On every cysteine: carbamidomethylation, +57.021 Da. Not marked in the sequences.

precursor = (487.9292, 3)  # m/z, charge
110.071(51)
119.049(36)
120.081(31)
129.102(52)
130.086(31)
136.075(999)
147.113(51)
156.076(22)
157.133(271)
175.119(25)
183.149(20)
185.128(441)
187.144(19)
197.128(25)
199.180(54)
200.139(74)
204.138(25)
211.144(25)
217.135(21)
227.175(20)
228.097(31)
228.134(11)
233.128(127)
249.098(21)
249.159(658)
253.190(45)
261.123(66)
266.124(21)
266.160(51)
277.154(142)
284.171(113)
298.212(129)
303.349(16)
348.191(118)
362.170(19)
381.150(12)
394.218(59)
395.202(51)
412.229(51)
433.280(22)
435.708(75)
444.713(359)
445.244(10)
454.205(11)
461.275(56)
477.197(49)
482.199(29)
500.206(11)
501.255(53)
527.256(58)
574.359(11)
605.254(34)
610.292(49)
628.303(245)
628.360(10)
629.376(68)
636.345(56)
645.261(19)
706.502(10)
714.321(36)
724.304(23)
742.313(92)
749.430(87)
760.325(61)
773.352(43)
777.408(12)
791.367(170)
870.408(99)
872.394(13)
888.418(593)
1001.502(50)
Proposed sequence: YLALLPYTDQHK
P(correct): 99%
Alternatives: none in contention
Calculated mass: 1460.7664 Da
Intensity explained: 87%
Neutral mass: 1460.766 Da
Order not shown by the fragments: Y1-L2
Fragment matches:
136.075,immonium Y
249.159,a2
888.418,y7
185.128,internal-LA
444.713,y7++
157.133,internal-LA-CO
628.303,y5
791.367,y6
277.154,b2
298.212,internal-LAL
233.128,internal-PY-CO
348.191,b3
284.171,y2
870.408,y7-H2O
742.313,internal-PYTDQH
435.708,y7-H2O++
261.123,internal-PY
394.218,y3-H2O
527.256,y4
461.275,b4
199.180,internal-LL-CO
501.255,y8++
129.102,y1-H2O
412.229,y3
147.113,y1
110.071,immonium H
395.202,y3-NH3
266.160,y2-H2O
1001.502,y8
477.197,internal-PYTD
610.292,y5-H2O
773.352,y6-H2O
605.254,internal-PYTDQ
130.086,y1-NH3
482.199,internal-TDQH
211.144,internal-LP
433.280,a4
266.124,internal-QH
183.149,internal-LP-CO
227.175,internal-LL
362.170,internal-PYT
381.150,internal-DQH
574.359,b5

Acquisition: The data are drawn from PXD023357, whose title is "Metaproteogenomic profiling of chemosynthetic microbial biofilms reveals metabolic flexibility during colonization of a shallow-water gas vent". Enzyme: trypsin.